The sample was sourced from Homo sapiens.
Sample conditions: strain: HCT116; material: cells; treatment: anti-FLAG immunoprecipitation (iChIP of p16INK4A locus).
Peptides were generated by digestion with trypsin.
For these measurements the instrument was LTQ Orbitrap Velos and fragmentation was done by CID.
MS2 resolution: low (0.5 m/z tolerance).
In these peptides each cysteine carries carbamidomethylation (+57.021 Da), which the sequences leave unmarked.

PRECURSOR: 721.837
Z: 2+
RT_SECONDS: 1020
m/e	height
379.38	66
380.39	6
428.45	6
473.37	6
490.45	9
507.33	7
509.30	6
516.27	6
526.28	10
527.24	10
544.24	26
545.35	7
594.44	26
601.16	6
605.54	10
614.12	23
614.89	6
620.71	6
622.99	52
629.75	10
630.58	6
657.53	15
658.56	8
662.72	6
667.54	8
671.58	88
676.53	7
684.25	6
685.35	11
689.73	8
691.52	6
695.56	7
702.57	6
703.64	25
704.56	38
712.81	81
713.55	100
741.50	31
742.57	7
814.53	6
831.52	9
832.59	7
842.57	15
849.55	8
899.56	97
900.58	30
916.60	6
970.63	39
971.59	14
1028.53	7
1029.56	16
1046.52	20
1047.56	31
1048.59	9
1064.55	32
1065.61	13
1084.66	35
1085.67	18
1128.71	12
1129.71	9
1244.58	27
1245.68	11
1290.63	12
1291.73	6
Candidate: TPCNAGTFSQPEK[+6.0201]
P(correct): 99%
Modifications: a heavy SILAC label on K13
Elemental formula: C54[13C]6H93N17O22S
Monoisotopic mass: 1441.6603 Da
Protein: Mitotic checkpoint protein BUB3 (BUB3, O43684)
Protein's organism: Homo sapiens
Neutral mass: 1441.659 Da
Residues whose order the peaks leave open: P11-E12
Identified fragments: 379.38 = y3+, 380.39 = y3+ M+1, 473.37 = b4+, 490.45 = y4-NH3+, 507.33 = y4+, 516.27 = a5+, 526.28 = b5-H2O+, 527.24 = b5-NH3+, 544.24 = b5+, 545.35 = b5+ M+1, 594.44 = y5+, 614.12 = y11-H2O++, 622.99 = y11++, 671.58 = y12++, 685.35 = b7-NH3+, 712.81 = p-H2O++, 741.50 = y6+, 742.57 = y6+ M+1, 831.52 = b8-H2O+, 842.57 = y7+, 849.55 = b8+, 899.56 = y8+, 900.58 = y8+ M+1, 970.63 = y9+, 971.59 = y9+ M+1, 1046.52 = b10-H2O+, 1047.56 = b10-NH3+, 1048.59 = b10-NH3+ M+1, 1064.55 = b10+, 1065.61 = b10+ M+1, 1084.66 = y10+, 1085.67 = y10+ M+1, 1244.58 = y11+, 1245.68 = y11+ M+1, 1290.63 = b12+, 1291.73 = b12+ M+1